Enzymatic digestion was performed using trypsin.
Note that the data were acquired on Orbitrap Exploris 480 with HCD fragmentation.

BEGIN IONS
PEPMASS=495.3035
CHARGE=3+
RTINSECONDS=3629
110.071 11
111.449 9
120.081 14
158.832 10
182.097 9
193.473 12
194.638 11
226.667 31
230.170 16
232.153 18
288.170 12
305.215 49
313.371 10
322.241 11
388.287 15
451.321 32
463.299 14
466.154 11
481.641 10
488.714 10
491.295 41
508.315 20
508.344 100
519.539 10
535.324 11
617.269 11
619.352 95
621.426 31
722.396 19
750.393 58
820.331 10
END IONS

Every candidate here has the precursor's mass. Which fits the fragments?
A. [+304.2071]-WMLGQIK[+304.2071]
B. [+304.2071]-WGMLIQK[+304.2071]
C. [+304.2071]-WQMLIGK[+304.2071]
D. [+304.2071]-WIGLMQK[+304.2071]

Result: C, [+304.2071]-WQMLIGK[+304.2071]. Series b and y, matched ions: 2 for A, 2 for B, 6 for C and 2 for D.

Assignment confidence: 0.99
Assigned peaks: intact tag at 305.215; y_1 at 451.321; a_1 at 463.299; b_1 at 491.295; y_2 at 508.344; b_2 at 619.352; y_3 at 621.426; a_3 at 722.396; b_3 at 750.393